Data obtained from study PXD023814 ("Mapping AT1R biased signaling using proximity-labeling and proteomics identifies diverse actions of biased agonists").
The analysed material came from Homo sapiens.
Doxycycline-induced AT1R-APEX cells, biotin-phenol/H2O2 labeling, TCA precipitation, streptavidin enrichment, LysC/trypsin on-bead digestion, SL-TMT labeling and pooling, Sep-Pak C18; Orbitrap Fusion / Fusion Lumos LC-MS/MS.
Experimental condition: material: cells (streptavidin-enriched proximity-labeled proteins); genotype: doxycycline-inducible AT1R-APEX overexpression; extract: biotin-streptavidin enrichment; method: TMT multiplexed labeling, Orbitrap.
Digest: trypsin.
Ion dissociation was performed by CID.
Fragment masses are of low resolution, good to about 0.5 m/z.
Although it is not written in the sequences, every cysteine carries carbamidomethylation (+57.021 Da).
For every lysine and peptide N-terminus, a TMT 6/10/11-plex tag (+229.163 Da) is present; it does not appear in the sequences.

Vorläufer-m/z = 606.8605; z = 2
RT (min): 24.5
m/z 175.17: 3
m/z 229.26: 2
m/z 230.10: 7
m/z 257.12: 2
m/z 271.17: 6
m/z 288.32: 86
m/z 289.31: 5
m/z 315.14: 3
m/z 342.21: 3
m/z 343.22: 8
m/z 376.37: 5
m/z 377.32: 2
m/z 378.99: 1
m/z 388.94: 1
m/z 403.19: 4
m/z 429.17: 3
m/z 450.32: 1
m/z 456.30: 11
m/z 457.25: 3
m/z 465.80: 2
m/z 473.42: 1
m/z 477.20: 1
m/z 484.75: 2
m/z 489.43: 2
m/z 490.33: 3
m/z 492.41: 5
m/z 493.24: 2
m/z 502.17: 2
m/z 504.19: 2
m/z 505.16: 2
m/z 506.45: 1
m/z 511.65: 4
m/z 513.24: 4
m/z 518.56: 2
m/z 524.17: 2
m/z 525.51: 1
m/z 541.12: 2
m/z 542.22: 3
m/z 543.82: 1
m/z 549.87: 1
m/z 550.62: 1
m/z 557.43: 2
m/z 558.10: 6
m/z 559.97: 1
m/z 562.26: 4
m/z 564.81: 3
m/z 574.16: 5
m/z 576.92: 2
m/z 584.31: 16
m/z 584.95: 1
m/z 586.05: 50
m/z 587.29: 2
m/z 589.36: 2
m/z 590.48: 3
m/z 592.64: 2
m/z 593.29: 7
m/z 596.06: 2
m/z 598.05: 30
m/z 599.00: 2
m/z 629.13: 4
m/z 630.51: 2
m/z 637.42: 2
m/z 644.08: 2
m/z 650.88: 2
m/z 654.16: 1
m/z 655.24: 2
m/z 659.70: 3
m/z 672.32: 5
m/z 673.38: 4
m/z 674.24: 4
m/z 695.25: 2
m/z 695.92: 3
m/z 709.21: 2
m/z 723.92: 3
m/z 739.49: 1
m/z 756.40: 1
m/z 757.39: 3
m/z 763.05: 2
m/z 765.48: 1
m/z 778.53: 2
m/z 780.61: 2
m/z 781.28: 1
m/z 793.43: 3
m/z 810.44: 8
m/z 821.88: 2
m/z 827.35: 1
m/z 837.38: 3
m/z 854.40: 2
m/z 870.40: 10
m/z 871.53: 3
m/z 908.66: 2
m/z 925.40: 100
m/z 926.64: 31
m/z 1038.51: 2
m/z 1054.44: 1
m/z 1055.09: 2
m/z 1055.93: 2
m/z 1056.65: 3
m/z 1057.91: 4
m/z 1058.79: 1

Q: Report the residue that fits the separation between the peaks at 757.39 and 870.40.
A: Observed 113.01, residue mass 113.08, matched to leucine or isoleucine (L/I).

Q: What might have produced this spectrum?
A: LIQPEDLR
Assignment confidence: good
Lower-ranked matches: LLQPEDLR (speculative)

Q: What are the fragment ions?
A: 175.17 y1, 288.32 y2, 403.19 y3, 757.39 y6, 870.40 y7, 343.22 b1, 456.30 b2, 584.31 b3, 810.44 b5, 925.40 b6, 1038.51 b7, 271.17 y2-NH3, 793.43 b5-NH3, 598.05 precursor-H2O 2+, 457.25 b2 13C, 871.53 y7 13C